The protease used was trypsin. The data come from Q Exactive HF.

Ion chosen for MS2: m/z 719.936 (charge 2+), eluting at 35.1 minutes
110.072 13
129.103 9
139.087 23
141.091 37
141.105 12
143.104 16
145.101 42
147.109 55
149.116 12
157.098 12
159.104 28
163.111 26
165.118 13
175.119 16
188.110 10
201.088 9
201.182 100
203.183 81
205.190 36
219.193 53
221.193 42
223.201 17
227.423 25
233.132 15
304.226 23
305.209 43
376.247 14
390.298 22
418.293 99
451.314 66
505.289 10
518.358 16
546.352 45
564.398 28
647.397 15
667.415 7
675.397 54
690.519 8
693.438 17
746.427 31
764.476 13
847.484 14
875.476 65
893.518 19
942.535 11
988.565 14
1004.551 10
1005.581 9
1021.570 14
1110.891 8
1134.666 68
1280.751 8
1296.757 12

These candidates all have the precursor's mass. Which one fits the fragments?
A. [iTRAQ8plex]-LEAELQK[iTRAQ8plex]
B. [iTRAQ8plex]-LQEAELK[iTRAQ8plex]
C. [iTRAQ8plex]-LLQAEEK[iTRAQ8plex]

B fits best.

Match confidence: confident, 99%
Peak annotations: b1 = 418.293, y1 = 451.314, b5 = 875.476, b3 = 675.397, b2 = 546.352, intact tag = 305.209, b4 = 746.427, y2 = 564.398, a1 = 390.298, y5 = 893.518, y3 = 693.438, a2 = 518.358, a3 = 647.397, y6 = 1021.570, b6 = 988.565, y4 = 764.476, y6-NH3 = 1004.551